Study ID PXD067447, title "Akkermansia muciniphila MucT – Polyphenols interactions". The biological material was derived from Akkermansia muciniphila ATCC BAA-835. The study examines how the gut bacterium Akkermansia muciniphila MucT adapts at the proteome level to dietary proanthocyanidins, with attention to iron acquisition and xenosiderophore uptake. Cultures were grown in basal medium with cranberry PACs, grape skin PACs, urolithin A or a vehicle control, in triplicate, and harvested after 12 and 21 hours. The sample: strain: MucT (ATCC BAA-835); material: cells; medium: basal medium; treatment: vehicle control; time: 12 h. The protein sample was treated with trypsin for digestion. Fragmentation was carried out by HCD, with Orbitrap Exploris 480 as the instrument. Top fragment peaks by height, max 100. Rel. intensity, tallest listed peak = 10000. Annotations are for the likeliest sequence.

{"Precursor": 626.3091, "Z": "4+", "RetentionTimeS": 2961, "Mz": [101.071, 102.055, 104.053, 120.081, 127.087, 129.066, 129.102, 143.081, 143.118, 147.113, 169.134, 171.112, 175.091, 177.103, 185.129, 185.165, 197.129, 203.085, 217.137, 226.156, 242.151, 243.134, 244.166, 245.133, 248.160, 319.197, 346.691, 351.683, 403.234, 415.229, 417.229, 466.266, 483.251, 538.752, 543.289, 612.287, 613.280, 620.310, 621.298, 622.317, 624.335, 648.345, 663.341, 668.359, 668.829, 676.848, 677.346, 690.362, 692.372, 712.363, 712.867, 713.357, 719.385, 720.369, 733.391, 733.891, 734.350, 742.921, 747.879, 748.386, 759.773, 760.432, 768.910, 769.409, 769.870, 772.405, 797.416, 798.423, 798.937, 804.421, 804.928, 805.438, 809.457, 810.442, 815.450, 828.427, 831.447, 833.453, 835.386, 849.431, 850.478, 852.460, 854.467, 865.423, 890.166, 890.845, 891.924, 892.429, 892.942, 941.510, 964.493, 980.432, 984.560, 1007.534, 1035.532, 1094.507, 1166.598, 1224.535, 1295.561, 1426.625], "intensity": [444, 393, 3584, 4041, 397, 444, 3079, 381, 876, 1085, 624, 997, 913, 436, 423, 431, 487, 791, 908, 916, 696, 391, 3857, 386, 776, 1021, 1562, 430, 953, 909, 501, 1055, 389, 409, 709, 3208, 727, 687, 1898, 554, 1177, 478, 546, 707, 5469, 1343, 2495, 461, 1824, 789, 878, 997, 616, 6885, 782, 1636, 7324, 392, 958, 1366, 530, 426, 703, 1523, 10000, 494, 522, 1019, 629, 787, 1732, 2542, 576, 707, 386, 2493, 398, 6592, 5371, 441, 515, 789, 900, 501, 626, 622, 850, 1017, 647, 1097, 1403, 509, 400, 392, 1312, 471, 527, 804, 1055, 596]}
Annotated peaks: 147.113 is y1+ +K; 244.166 is y2+ +P; 415.229 is y4+ +GN; 543.289 is y5+ +Q; 538.752 is y9++; 612.287 is y10++ +F; 668.829 is y11++ +I; 734.350 is y12++ +M; 769.870 is y13++ +A; 835.386 is y14++ +M; 891.924 is y15++ +L; 621.298 is b5+; 720.369 is b6+ +V; 833.453 is b7+ +L; 417.229 is b7++; 964.493 is b8+ +M; 1035.532 is b9+ +A; 849.431 is b14++; 129.102 is y1-H2O+; 226.156 is y2-H2O+; 351.683 is b6-H2O++; 692.372 is a6+; 1007.534 is a9+; 175.091 is MA-CO internal; 203.085 is MA internal; 217.137 is LM-CO internal; 245.133 is LM internal; 101.071 is imm Q; 102.055 is imm E; 104.053 is imm M; 120.081 is imm F; 892.429 is y15++ M+1
ID: TFRESVLMAMIFRDMMQGNPK 99%
Mods: none; Formula: C108H176N30O30S4; Backbone bonds with an ion: 13 of 20; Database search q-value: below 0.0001; From protein: L-fucose isomerase (fucI, B2UN39); Location: 258-278; Organism: Akkermansia muciniphila; Precursor neutral mass: 2501.207 Da; Stretches of unproven order: T1-S5, R13-D14, G18-N19